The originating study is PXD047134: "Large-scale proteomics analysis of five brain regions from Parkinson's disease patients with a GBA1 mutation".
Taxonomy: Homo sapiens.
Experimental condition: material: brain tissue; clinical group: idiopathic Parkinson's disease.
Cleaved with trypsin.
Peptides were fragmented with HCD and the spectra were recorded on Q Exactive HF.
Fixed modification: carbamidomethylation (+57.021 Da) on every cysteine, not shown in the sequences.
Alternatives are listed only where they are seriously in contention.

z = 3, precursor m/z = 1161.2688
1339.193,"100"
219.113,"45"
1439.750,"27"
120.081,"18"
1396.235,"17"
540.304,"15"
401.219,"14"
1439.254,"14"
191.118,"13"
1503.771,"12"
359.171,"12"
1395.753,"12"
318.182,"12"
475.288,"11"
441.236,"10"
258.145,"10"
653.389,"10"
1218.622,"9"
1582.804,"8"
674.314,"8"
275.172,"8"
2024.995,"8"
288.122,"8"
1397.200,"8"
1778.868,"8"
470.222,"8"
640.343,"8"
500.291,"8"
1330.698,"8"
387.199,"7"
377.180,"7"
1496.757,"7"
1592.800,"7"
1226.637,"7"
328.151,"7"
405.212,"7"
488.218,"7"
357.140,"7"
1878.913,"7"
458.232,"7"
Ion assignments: y2 +QK = 275.172; y4 +SL = 475.288; y10 = 1218.622; y13 +MSR = 1592.800; y15 +AD = 1778.868; y17 +FV = 2024.995; y23^2 = 1339.193; y25^2 +SL = 1439.254; y26^2 +E = 1503.771; y28^2 +SA = 1582.804; b2 +FA = 219.113; b3 +V = 318.182; b4 +S = 405.212; y2-NH3 = 258.145; b4-H2O = 387.199; b7-H2O = 674.314; a2 = 191.118; internal SAE = 288.122; internal PET = 328.151; internal LPET = 441.236; internal PETLV = 540.304; internal PETLVI = 653.389; imm F = 120.081; y25^2+i = 1439.750
Ranked matches:
* FAVSAESLPETLVIFVADMSRPWTVMESLQK - 90%
Modifications: none
Formula: C158H249N37O47S2
Monoisotopic mass: 3480.7673 Da
Matched intensity: 73%
Protein match: Cytoplasmic dynein 1 light intermediate chain 2 (DYNC1LI2, O43237)
Position in protein: 121-151
Measured neutral mass: 3480.785 Da
Stretches of unproven order: F1-A2, S7-L8, P9-I14, F15-V16, A17-D18, M19-R21, P22-E27, S28-L29, Q30-K31